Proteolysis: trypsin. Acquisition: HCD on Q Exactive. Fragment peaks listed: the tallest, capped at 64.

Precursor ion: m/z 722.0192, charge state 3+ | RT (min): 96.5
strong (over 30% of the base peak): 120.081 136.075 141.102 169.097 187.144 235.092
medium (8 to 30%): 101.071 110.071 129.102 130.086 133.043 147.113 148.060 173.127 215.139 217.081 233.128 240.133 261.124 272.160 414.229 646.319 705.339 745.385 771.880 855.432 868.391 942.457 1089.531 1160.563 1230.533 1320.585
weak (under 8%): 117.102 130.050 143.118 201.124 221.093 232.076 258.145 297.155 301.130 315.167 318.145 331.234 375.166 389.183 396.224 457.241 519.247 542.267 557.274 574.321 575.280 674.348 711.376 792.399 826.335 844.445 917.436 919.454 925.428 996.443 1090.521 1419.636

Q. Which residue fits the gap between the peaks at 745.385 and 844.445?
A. Gap of 99.060 observed, consistent with residue mass 99.068 for valine (V).

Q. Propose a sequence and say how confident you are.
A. APYGGSLVVC[+57.0215]AFSGSHQDAIK (confidence 99%)

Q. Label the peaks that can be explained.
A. 101.071 = immonium Q | 110.071 = immonium H | 120.081 = immonium F | 129.102 = y1-H2O | 130.086 = y1-NH3 | 133.043 = immonium C(cam) | 136.075 = immonium Y | 141.102 = a2 | 147.113 = y1 | 169.097 = b2 | 173.127 = internal-SL-CO | 201.124 = internal-SL | 221.093 = internal-YG | 232.076 = internal-C[+57.0215]A | 233.128 = internal-PY-CO | 240.133 = internal-GSL-H2O | 258.145 = internal-GSL | 261.124 = internal-PY | 315.167 = internal-GGSL | 318.145 = internal-PYG | 331.234 = y3 | 375.166 = internal-PYGG | 389.183 = b4 | 574.321 = y5 | 575.280 = internal-PYGGSL | 646.319 = b7 | 711.376 = y6 | 745.385 = b8 | 844.445 = b9 | 855.432 = y8 | 925.428 = y9-NH3 | 942.457 = y9 | 1089.531 = y10 | 1160.563 = y11 | 1320.585 = y12

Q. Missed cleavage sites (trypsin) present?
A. None present.

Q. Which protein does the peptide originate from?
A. 2-isopropylmalate synthase (DASC09_004410, A0AAV5QEN4, Saccharomycopsis crataegensis), residues 340 to 360.